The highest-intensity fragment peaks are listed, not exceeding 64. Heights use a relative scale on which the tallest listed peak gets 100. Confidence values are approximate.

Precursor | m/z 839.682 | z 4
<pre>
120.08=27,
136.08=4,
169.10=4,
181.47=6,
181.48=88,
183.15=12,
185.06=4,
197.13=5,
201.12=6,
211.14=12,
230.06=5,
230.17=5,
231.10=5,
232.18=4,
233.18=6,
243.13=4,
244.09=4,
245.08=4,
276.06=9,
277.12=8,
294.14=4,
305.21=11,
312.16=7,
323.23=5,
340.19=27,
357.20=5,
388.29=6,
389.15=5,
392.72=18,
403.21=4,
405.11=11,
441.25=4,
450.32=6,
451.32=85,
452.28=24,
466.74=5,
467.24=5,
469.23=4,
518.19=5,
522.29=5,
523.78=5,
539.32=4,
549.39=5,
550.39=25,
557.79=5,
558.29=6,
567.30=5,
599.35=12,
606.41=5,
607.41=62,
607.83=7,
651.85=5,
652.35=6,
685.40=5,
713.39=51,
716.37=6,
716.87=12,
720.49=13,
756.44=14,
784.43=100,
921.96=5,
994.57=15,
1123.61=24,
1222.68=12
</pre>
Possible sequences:
1. [+304.2071]-FFNAPLEVTEENFFEIC[+57.0215]DELGVK[+304.2071] [very high]
Theoretical neutral mass: 3354.6979 Da
Backbone bonds with an ion: 11 of 22
Observed mass: 3354.699 Da
Order taken from the database: P5-L6, T9-E19
Fragment matches:
- imm. F, 120.08
- int AP, 169.10
- int PL-28, 183.15
- int VT, 201.12
- int PL, 211.14
- int TE, 231.10
- int LE, 243.13
- int EN, 244.09
- int DE, 245.08
- int C[+57.0215]D, 276.06
- int FE, 277.12
- tag ion, 305.21
- int PLE, 340.19
- int IC[+57.0215]D, 389.15
- int C[+57.0215]DE, 405.11
- y1, 451.32
- b1, 452.28
- int EIC[+57.0215]D, 518.19
- y2, 550.39
- b2, 599.35
- y3, 607.41
- a3, 685.40
- b3, 713.39
- y4, 720.49
- a4, 756.44
- b4, 784.43
- b6, 994.57
- b7, 1123.61
- b8, 1222.68

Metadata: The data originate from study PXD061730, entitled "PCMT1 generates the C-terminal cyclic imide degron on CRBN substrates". The study covers Homo sapiens and Mus musculus. Sample details: run type: fraction series; material: hippocampus; tmt channels: wild type and Crbn knockout mice (4 each); fraction: 10. For digestion, trypsin was used. The mass spectrometer used was Orbitrap Eclipse, with HCD as the fragmentation method.